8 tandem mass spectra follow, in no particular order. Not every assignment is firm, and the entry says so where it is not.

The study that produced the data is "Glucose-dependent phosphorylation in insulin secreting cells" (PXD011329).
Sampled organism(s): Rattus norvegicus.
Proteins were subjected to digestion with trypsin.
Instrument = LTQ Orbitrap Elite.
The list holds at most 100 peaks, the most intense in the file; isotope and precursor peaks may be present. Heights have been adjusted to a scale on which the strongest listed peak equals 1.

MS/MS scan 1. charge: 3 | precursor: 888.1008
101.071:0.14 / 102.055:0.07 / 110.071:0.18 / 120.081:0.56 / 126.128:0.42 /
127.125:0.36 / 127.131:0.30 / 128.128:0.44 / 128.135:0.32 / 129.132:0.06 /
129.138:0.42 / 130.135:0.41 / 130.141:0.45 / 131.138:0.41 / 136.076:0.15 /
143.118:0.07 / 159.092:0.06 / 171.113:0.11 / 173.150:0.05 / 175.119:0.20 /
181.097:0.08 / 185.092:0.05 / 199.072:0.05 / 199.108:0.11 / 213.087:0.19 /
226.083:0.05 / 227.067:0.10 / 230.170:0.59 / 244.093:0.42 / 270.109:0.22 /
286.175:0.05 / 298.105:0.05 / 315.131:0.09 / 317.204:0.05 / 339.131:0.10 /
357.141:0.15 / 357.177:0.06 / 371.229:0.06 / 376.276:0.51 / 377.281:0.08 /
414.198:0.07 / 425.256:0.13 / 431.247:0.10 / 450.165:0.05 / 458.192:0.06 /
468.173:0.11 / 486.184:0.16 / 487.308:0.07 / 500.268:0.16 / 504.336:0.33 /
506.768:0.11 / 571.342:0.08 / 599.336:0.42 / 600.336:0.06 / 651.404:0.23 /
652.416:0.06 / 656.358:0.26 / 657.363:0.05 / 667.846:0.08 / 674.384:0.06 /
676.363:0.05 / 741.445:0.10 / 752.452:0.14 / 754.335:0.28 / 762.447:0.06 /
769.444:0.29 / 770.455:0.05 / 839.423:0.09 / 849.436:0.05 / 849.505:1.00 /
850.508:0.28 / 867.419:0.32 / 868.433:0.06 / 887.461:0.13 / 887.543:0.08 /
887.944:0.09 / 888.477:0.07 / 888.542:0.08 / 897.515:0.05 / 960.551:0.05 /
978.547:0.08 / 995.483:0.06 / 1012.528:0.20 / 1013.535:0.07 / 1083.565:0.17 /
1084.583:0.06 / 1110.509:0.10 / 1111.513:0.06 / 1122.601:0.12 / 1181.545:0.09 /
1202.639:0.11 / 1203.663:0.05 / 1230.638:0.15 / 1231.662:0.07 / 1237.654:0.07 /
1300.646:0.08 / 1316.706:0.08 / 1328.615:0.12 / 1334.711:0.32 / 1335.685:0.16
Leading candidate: [+229.1629]-SNS[+79.9663]VGIQDAFPDGSEPTFQK[+229.1629]
How sure: confident
Molecular formula: C108[13C]8H179N26[15N]2O41P
Measured neutral mass: 2661.281 Da
Annotation:
| m/z | ion |
|---|---|
| 101.071 | Q immonium |
| 102.055 | E immonium |
| 120.081 | F immonium |
| 126.128 | reporter |
| 127.125 | reporter |
| 127.131 | reporter |
| 128.128 | reporter |
| 128.135 | reporter |
| 129.132 | reporter |
| 129.138 | reporter |
| 130.135 | reporter |
| 130.141 | reporter |
| 131.138 | reporter |
| 143.118 | int. GI-CO |
| 171.113 | int. GI |
| 181.097 | int. PT-H2O |
| 185.092 | int. PD-CO |
| 199.108 | int. PT |
| 213.087 | int. PD |
| 230.170 | cleaved tag |
| 244.093 | int. QD |
| 270.109 | int. PDG |
| 315.131 | int. QDA |
| 317.204 | b1 |
| 357.141 | int. PDGS |
| 357.177 | int. IQD |
| 376.276 | y1 |
| 377.281 | y1 M+1 |
| 414.198 | int. GIQD |
| 425.256 | y5^2 |
| 431.247 | b2 |
| 486.184 | int. PDGSE |
| 487.308 | y2-NH3 |
| 500.268 | b3-H3PO4 |
| 504.336 | y2 |
| 599.336 | b4-H3PO4 |
| 600.336 | b4-H3PO4 M+1 |
| 651.404 | y3 |
| 656.358 | b5-H3PO4 |
| 657.363 | b5-H3PO4 M+1 |
| 667.846 | y10^2 |
| 752.452 | y4 |
| 754.335 | b5 |
| 769.444 | b6-H3PO4 |
| 839.423 | a6 |
| 849.505 | y5 |
| 850.508 | y5 M+1 |
| 867.419 | b6 |
| 978.547 | y6 |
| 995.483 | b7 |
| 1012.528 | b8-H3PO4 |
| 1013.535 | b8-H3PO4 M+1 |
| 1083.565 | b9-H3PO4 |
| 1110.509 | b8 |
| 1111.513 | b8 M+1 |
| 1122.601 | y8 |
| 1181.545 | b9 |
| 1230.638 | b10-H3PO4 |
| 1328.615 | b10 |

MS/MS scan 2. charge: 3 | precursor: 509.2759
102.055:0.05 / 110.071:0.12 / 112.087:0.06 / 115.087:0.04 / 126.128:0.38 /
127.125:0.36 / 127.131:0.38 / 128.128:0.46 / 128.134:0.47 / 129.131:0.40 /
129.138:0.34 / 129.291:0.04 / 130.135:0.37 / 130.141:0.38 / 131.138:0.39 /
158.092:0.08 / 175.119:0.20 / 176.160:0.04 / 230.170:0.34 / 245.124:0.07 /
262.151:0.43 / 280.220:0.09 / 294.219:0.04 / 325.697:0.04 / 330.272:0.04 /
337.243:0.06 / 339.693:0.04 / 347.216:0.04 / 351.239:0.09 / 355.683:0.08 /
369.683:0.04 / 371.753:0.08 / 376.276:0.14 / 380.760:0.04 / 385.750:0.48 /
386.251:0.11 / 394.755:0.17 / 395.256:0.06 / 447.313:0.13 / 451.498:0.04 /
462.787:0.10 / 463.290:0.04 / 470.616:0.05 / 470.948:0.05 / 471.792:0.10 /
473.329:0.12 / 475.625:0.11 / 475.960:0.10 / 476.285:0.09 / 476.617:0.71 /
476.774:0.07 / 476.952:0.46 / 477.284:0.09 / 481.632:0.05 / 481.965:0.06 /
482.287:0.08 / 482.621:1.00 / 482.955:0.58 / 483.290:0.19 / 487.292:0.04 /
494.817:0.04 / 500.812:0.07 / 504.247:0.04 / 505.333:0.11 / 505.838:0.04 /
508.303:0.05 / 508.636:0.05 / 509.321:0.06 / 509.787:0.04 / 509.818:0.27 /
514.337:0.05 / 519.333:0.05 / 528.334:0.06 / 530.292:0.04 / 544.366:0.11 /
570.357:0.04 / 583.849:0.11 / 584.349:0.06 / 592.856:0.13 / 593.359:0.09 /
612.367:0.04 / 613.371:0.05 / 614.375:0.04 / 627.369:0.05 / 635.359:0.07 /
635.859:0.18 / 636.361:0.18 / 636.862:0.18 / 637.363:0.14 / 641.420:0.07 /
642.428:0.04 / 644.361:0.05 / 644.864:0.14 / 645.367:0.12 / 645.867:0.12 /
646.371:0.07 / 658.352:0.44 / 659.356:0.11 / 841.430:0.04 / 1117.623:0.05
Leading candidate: [+229.1629]-K[+229.1629]GGS[+79.9663]PGLESR
How sure: confident
Molecular formula: C56[13C]8H111N16[15N]2O22P
Measured neutral mass: 1524.806 Da
Annotation:
| m/z | ion |
|---|---|
| 102.055 | E immonium |
| 112.087 | R-NH3 immonium |
| 126.128 | reporter |
| 127.125 | reporter |
| 127.131 | reporter |
| 128.128 | reporter |
| 128.134 | reporter |
| 129.131 | reporter |
| 129.138 | reporter |
| 130.135 | reporter |
| 130.141 | reporter |
| 131.138 | reporter |
| 158.092 | y1-NH3 |
| 175.119 | y1 |
| 230.170 | cleaved tag |
| 245.124 | y2-NH3 |
| 262.151 | y2 |
| 294.219 | b1^2 |
| 351.239 | b3^2 |
| 385.750 | b4-H3PO4^2 |
| 386.251 | b4-H3PO4^2 M+1 |
| 462.787 | b6-H3PO4^2 |
| 463.290 | b6-H3PO4^2 M+1 |
| 476.617 | precursor-H3PO4^3 |
| 476.952 | precursor-H3PO4^3 M+1 |
| 477.284 | precursor-H3PO4^3 M+2 |
| 519.333 | b7-H3PO4^2 |
| 583.849 | b8-H3PO4^2 |
| 584.349 | b8-H3PO4^2 M+1 |
| 627.369 | b9-H3PO4^2 |
| 658.352 | y6 |
| 659.356 | y6 M+1 |
| 841.430 | y9-H3PO4 |
| 1117.623 | b7-H2O |

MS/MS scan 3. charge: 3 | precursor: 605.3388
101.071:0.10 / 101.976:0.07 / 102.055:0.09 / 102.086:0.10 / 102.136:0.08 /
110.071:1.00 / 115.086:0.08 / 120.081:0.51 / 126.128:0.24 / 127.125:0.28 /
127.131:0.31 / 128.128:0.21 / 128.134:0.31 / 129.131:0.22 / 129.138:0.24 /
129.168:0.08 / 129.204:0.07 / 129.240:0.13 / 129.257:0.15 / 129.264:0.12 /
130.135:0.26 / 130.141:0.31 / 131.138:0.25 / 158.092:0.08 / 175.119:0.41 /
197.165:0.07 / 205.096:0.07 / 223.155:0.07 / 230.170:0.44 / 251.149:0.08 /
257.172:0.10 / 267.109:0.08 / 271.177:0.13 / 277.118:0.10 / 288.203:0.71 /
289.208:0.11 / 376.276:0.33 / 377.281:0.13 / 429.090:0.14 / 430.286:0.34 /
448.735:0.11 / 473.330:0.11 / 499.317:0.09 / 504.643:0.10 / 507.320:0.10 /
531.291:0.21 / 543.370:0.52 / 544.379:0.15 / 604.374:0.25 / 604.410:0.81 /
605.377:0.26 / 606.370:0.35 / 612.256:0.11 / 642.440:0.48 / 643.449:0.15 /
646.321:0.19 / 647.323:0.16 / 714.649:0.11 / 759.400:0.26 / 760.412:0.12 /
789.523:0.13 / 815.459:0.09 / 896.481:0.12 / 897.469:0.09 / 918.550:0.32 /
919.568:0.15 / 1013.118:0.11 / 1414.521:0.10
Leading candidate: [+229.1629]-VTLVFEHIDQDLR
How sure: confident
Molecular formula: C79[13C]4H133N20[15N]O24
Measured neutral mass: 1812.995 Da
Annotation:
| m/z | ion |
|---|---|
| 101.071 | Q immonium |
| 102.055 | E immonium |
| 110.071 | H immonium |
| 120.081 | F immonium |
| 126.128 | reporter |
| 127.125 | reporter |
| 127.131 | reporter |
| 128.128 | reporter |
| 128.134 | reporter |
| 129.131 | reporter |
| 129.138 | reporter |
| 130.135 | reporter |
| 130.141 | reporter |
| 131.138 | reporter |
| 158.092 | y1-NH3 |
| 175.119 | y1 |
| 223.155 | int. HI-CO |
| 230.170 | cleaved tag |
| 251.149 | int. HI |
| 267.109 | int. EH |
| 271.177 | y2-NH3 |
| 277.118 | int. FE |
| 288.203 | y2 |
| 289.208 | y2 M+1 |
| 430.286 | b2 |
| 448.735 | y7^2 |
| 531.291 | y4 |
| 543.370 | b3 |
| 544.379 | b3 M+1 |
| 642.440 | b4 |
| 643.449 | b4 M+1 |
| 646.321 | y5 |
| 647.323 | y5 M+1 |
| 759.400 | y6 |
| 918.550 | b6 |

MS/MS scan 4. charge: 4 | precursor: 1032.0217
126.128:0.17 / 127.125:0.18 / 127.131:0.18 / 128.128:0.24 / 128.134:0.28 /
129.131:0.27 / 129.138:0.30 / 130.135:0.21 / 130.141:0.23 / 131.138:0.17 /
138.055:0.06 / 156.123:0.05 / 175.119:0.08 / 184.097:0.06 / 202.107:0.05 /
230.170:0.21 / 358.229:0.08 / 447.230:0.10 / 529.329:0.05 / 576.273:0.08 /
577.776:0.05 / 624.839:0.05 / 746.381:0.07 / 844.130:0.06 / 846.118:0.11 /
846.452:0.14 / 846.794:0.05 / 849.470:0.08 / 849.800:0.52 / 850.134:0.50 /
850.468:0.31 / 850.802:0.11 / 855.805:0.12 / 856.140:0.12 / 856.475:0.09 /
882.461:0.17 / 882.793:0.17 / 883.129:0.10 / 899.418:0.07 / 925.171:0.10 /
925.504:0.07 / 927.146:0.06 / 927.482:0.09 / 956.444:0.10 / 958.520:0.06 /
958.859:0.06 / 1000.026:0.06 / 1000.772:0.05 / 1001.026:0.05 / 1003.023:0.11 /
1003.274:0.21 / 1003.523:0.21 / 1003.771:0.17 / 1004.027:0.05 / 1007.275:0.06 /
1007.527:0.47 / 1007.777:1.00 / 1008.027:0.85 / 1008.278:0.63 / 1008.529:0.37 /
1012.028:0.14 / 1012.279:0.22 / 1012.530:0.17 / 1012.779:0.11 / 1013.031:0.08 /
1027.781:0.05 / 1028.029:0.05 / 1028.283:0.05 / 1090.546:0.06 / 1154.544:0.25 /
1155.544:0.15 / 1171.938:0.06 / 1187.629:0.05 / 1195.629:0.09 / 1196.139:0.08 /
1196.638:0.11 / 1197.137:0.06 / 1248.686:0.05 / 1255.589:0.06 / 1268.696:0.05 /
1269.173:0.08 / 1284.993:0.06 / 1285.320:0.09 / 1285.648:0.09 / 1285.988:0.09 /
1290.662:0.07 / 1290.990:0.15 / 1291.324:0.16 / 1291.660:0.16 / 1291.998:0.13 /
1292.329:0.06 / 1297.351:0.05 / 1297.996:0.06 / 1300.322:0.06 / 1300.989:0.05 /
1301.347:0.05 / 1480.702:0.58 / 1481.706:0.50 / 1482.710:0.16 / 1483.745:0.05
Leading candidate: [+229.1629]-QS[+79.9663]SFK[+229.1629]DDQDK[+229.1629]PEK[+229.1629]DPQTPTGPPEEGSQR
How sure: possible
Other possibilities: [+229.1629]-QSS[+79.9663]FK[+229.1629]DDQDK[+229.1629]PEK[+229.1629]DPQTPTGPPEEGSQR [possible]
These differ only in where the modification sits.
Measured neutral mass: 4124.058 Da
Annotation, assuming the first:
| m/z | ion |
|---|---|
| 126.128 | reporter |
| 127.125 | reporter |
| 127.131 | reporter |
| 128.128 | reporter |
| 128.134 | reporter |
| 129.131 | reporter |
| 129.138 | reporter |
| 130.135 | reporter |
| 130.141 | reporter |
| 131.138 | reporter |
| 175.119 | y1 |
| 230.170 | cleaved tag |
| 358.229 | b1 |
| 447.230 | y4 |
| 576.273 | y5 |
| 577.776 | y11^2 |
| 624.839 | b7-H3PO4^2 |
| 746.381 | b9-H3PO4^2 |
| 846.118 | y19^3 |
| 846.452 | y19^3 M+1 |
| 846.794 | y19^3 M+2 |
| 882.461 | b14^3 |
| 882.793 | b14^3 M+1 |
| 883.129 | b14^3 M+2 |
| 899.418 | y8 |
| 927.146 | y21^3 |
| 927.482 | y21^3 M+1 |
| 956.444 | y9 |
| 1007.527 | precursor-H3PO4^4 |
| 1007.777 | precursor-H3PO4^4 M+1 |
| 1008.027 | precursor-H3PO4^4 M+2 |
| 1008.278 | precursor-H3PO4^4 M+3 |
| 1154.544 | y11 |
| 1155.544 | y11 M+1 |
| 1171.938 | y25^3 |
| 1255.589 | y12 |
| 1480.702 | y14 |
| 1481.706 | y14 M+1 |
| 1482.710 | y14 M+2 |

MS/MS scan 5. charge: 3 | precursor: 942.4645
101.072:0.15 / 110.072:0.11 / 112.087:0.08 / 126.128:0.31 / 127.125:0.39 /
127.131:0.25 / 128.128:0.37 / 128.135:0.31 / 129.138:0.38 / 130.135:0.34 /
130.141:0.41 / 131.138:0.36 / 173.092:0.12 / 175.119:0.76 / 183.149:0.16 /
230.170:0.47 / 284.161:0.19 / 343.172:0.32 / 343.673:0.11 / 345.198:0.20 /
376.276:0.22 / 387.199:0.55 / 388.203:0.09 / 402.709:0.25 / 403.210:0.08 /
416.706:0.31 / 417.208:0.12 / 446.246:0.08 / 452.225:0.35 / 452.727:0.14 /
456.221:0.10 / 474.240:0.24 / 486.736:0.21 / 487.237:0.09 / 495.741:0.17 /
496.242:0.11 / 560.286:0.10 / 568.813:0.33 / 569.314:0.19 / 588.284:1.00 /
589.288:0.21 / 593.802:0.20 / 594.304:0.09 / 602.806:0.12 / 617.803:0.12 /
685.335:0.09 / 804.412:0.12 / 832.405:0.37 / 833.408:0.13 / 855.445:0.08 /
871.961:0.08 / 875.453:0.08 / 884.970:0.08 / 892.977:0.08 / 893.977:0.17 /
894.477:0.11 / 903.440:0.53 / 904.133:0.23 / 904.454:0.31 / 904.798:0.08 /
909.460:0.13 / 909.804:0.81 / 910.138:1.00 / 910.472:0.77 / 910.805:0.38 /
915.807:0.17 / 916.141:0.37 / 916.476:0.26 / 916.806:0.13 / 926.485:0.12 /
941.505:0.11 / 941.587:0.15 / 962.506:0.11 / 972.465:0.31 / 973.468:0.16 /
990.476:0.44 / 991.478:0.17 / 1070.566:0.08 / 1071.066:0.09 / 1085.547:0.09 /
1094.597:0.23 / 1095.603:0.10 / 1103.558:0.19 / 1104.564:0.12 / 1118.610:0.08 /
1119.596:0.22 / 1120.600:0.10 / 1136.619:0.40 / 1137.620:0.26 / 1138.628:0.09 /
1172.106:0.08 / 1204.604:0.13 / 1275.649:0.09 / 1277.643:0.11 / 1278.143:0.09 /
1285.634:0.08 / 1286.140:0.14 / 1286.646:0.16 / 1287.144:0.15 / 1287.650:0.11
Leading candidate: [+229.1629]-DENPFASLTATSQPIATAARS[+79.9663]PDR
How sure: confident
Molecular formula: C114[13C]4H191N33[15N]O44P
Measured neutral mass: 2824.372 Da
Annotation:
| m/z | ion |
|---|---|
| 101.072 | Q immonium |
| 112.087 | R-NH3 immonium |
| 126.128 | reporter |
| 127.125 | reporter |
| 127.131 | reporter |
| 128.128 | reporter |
| 128.135 | reporter |
| 129.138 | reporter |
| 130.135 | reporter |
| 130.141 | reporter |
| 131.138 | reporter |
| 173.092 | int. TA |
| 175.119 | y1 |
| 230.170 | cleaved tag |
| 345.198 | b1 |
| 387.199 | y3 |
| 388.203 | y3 M+1 |
| 446.246 | a2 |
| 474.240 | b2 |
| 560.286 | a3 |
| 568.813 | y11-H3PO4^2 |
| 569.314 | y11-H3PO4^2 M+1 |
| 588.284 | b3 |
| 589.288 | b3 M+1 |
| 617.803 | y11^2 |
| 685.335 | b4 |
| 804.412 | a5 |
| 832.405 | b5 |
| 833.408 | b5 M+1 |
| 855.445 | y8-H3PO4 |
| 875.453 | a6 |
| 903.440 | b6 |
| 909.804 | precursor-H3PO4^3 |
| 910.138 | precursor-H3PO4^3 M+1 |
| 910.472 | precursor-H3PO4^3 M+2 |
| 910.805 | precursor-H3PO4^3 M+3 |
| 926.485 | y9-H3PO4 |
| 972.465 | b7-H2O |
| 973.468 | b7-H2O M+1 |
| 990.476 | b7 |
| 991.478 | b7 M+1 |
| 1070.566 | y21-H3PO4^2 |
| 1071.066 | y21-H3PO4^2 M+1 |
| 1085.547 | b8-H2O |
| 1103.558 | b8 |
| 1104.564 | b8 M+1 |
| 1136.619 | y11-H3PO4 |
| 1137.620 | y11-H3PO4 M+1 |
| 1138.628 | y11-H3PO4 M+2 |
| 1204.604 | b9 |
| 1275.649 | b10 |

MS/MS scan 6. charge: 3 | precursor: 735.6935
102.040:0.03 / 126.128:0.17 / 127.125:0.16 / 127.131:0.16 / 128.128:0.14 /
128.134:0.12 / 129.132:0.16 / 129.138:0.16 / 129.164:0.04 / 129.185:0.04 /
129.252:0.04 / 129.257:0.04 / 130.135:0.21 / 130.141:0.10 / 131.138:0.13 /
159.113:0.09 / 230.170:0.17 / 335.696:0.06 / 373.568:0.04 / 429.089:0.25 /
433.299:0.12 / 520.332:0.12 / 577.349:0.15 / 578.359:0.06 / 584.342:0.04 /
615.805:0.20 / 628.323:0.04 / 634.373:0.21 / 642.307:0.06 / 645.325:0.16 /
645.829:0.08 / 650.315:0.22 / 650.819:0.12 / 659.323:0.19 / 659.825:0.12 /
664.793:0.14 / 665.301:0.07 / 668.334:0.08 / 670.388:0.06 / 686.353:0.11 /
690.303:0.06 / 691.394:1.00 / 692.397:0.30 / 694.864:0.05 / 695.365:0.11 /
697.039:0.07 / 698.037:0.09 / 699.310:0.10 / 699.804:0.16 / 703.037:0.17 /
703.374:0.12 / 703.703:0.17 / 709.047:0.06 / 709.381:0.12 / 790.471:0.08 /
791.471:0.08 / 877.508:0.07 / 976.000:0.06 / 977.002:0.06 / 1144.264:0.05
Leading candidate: [+229.1629]-RTNS[+79.9663]TGGSSGNSVGGGSGK[+229.1629]
How sure: likely
Other possibilities: [+229.1629]-RT[+79.9663]NSTGGSSGNSVGGGSGK[+229.1629] [unlikely]; [+229.1629]-RTNSTGGSS[+79.9663]GNSVGGGSGK[+229.1629] [unlikely]
These differ only in where the modification sits.
Measured neutral mass: 2204.059 Da
Annotation, assuming the first:
| m/z | ion |
|---|---|
| 126.128 | reporter |
| 127.125 | reporter |
| 127.131 | reporter |
| 128.128 | reporter |
| 128.134 | reporter |
| 129.132 | reporter |
| 129.138 | reporter |
| 130.135 | reporter |
| 130.141 | reporter |
| 131.138 | reporter |
| 230.170 | cleaved tag |
| 335.696 | b4-H3PO4^2 |
| 433.299 | y2 |
| 520.332 | y3 |
| 577.349 | y4 |
| 584.342 | b3-NH3 |
| 615.805 | b11-H3PO4^2 |
| 634.373 | y5 |
| 659.323 | b12-H3PO4^2 |
| 659.825 | b12-H3PO4^2 M+1 |
| 664.793 | b11^2 |
| 665.301 | b11^2 M+1 |
| 670.388 | b4-H3PO4 |
| 691.394 | y6 |
| 692.397 | y6 M+1 |
| 699.310 | b12-H2O^2 |
| 699.804 | b12-NH3^2 |
| 703.037 | precursor-H3PO4^3 |
| 703.374 | precursor-H3PO4^3 M+1 |
| 703.703 | precursor-H3PO4^3 M+2 |
| 790.471 | y7 |
| 791.471 | y7 M+1 |
| 877.508 | y8 |

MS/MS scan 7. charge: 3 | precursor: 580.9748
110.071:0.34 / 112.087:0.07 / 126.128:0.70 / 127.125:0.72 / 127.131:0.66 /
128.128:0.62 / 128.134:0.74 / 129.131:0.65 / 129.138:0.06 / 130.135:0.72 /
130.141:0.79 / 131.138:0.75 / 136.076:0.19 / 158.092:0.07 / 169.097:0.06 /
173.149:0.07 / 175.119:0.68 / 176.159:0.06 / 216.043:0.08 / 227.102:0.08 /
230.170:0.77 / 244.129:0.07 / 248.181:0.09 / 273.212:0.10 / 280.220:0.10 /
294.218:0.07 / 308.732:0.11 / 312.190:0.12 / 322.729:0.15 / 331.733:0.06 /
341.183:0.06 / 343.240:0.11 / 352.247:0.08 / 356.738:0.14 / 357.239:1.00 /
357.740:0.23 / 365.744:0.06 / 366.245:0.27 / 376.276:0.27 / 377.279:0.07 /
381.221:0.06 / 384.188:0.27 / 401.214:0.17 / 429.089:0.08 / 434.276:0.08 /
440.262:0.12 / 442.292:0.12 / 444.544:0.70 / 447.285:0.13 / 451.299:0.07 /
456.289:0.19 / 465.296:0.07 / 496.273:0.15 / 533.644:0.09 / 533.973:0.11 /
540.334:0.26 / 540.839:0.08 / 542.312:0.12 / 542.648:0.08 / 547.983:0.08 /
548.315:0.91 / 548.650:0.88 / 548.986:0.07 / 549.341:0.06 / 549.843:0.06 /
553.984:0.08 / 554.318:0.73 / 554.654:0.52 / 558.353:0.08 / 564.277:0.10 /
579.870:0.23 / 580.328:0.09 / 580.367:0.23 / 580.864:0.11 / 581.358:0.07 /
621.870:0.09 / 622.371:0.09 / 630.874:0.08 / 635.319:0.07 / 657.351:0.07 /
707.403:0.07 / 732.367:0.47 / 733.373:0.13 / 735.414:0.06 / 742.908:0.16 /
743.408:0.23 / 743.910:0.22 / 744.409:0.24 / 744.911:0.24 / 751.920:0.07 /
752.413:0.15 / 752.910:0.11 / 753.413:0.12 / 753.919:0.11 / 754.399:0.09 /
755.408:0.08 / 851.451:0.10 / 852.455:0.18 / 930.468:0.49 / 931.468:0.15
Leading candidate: [+229.1629]-K[+229.1629]GS[+79.9663]PTPAYPER
How sure: confident
Molecular formula: C69[13C]8H124N17[15N]2O24P
Measured neutral mass: 1739.903 Da
Annotation:
| m/z | ion |
|---|---|
| 112.087 | R-NH3 immonium |
| 126.128 | reporter |
| 127.125 | reporter |
| 127.131 | reporter |
| 128.128 | reporter |
| 128.134 | reporter |
| 129.131 | reporter |
| 129.138 | reporter |
| 130.135 | reporter |
| 130.141 | reporter |
| 131.138 | reporter |
| 136.076 | Y immonium |
| 158.092 | y1-NH3 |
| 175.119 | y1 |
| 230.170 | cleaved tag |
| 294.218 | b1^2 |
| 322.729 | b2^2 |
| 357.239 | b3-H3PO4^2 |
| 357.740 | b3-H3PO4^2 M+1 |
| 384.188 | y3-NH3 |
| 401.214 | y3 |
| 456.289 | b5-H3PO4^2 |
| 496.273 | b5-H2O^2 |
| 540.334 | b7-H3PO4^2 |
| 540.839 | b7-H3PO4^2 M+1 |
| 548.315 | precursor-H3PO4^3 |
| 548.650 | precursor-H3PO4^3 M+1 |
| 548.986 | precursor-H3PO4^3 M+2 |
| 564.277 | y4 |
| 621.870 | b8-H3PO4^2 |
| 622.371 | b8-H3PO4^2 M+1 |
| 635.319 | y5 |
| 732.367 | y6 |
| 733.373 | y6 M+1 |
| 930.468 | y8 |
| 931.468 | y8 M+1 |

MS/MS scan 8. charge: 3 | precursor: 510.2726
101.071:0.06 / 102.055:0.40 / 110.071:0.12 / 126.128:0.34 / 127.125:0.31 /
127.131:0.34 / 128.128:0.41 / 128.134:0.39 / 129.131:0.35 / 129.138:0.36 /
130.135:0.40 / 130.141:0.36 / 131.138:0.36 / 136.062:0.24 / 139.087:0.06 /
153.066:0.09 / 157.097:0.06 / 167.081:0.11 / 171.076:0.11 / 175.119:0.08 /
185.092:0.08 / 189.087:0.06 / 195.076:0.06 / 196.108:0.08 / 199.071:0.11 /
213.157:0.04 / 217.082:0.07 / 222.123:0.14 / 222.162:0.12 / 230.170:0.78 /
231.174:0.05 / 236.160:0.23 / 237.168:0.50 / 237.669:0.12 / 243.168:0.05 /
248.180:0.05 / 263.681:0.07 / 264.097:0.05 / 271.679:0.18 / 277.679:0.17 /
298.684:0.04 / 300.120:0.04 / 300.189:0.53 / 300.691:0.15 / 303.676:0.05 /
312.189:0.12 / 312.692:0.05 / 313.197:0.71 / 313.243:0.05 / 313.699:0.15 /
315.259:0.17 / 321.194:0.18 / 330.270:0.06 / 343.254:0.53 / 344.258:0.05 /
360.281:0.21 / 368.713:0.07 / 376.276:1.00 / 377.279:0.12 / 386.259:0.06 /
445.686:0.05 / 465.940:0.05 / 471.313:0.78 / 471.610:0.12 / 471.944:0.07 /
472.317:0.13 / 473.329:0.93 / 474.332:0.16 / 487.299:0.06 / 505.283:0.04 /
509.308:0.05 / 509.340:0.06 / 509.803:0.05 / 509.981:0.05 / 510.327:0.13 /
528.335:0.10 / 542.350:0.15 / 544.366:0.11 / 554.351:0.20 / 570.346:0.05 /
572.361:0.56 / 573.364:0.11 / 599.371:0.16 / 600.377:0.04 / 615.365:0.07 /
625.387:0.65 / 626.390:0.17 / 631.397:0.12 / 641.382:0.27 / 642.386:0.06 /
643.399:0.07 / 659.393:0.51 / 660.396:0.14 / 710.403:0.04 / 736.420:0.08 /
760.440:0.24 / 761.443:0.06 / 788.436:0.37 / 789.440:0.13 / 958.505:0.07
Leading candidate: [+229.1629]-IQTSETS[+79.9663]PK[+229.1629]
How sure: confident
Molecular formula: C57[13C]8H112N13[15N]2O24P
Measured neutral mass: 1527.796 Da
Annotation:
| m/z | ion |
|---|---|
| 101.071 | Q immonium |
| 102.055 | E immonium |
| 126.128 | reporter |
| 127.125 | reporter |
| 127.131 | reporter |
| 128.128 | reporter |
| 128.134 | reporter |
| 129.131 | reporter |
| 129.138 | reporter |
| 130.135 | reporter |
| 130.141 | reporter |
| 131.138 | reporter |
| 171.076 | int. TS-H2O |
| 189.087 | int. TS |
| 199.071 | int. SE-H2O |
| 217.082 | int. SE |
| 230.170 | cleaved tag |
| 231.174 | cleaved tag M+1 |
| 237.168 | y2^2 |
| 237.669 | y2^2 M+1 |
| 271.679 | y3-H3PO4^2 |
| 315.259 | a1 |
| 343.254 | b1 |
| 344.258 | b1 M+1 |
| 376.276 | y1 |
| 377.279 | y1 M+1 |
| 471.313 | b2 |
| 472.317 | b2 M+1 |
| 473.329 | y2 |
| 474.332 | y2 M+1 |
| 542.350 | y3-H3PO4 |
| 544.366 | a3 |
| 554.351 | b3-H2O |
| 572.361 | b3 |
| 573.364 | b3 M+1 |
| 631.397 | a4 |
| 641.382 | b4-H2O |
| 642.386 | b4-H2O M+1 |
| 643.399 | y4-H3PO4 |
| 659.393 | b4 |
| 660.396 | b4 M+1 |
| 760.440 | a5 |
| 761.443 | a5 M+1 |
| 788.436 | b5 |
| 789.440 | b5 M+1 |
| 958.505 | b7-H3PO4 |